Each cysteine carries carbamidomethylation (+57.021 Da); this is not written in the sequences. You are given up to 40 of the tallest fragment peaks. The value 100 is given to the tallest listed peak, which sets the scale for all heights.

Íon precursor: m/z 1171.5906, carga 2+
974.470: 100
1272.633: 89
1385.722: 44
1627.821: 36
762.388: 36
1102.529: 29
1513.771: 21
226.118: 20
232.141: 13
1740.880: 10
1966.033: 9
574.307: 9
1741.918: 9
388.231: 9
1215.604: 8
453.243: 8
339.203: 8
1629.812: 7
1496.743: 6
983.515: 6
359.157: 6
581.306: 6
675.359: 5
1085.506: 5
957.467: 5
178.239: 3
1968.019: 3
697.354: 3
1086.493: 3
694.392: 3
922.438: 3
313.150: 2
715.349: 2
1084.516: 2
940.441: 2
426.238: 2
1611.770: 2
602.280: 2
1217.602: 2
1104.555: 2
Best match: STTSPQLNQLGLQPDSTWGVGR (high)
Mods: none
Calculated monoisotopic mass: 2341.1662 Da
Mass error: +0.2 ppm
Intensity explained: 93%
Bond coverage: 14 of 21
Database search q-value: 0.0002
Observed mass: 2341.167 Da
Order taken from the database: S1-S4, P5-Q6, P14-D15, G19-V20, G21-R22
Assignments:
226.118: int PQ
232.141: y2
313.150: int SPQ
339.203: int PQL
359.157: b4-H2O
388.231: y4
426.238: int SPQL
453.243: int PQLN
574.307: y5
581.306: int PQLNQ
602.280: b6
675.359: y6
694.392: int PQLNQL
697.354: b7-H2O
762.388: y7
940.441: b9-NH3
957.467: b9
974.470: y9
983.515: y18++
1084.516: y10-H2O
1085.506: y10-NH3
1102.529: y10
1215.604: y11
1272.633: y12
1385.722: y13
1496.743: y14-NH3
1513.771: y14
1627.821: y15
1740.880: y16
1966.033: y18

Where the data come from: The study covers Spodoptera frugiperda and Trichoplusia ni. Sample conditions: strain: High Five; material: cells; extract: tryptic peptides, high pH reversed-phase prefractionated; method: MaxQuant Andromeda peak list, HCD FTMS. Digestion of the proteins employed trypsin. Where isotope peaks gave a fragment's charge, it was converted to its singly charged m/z.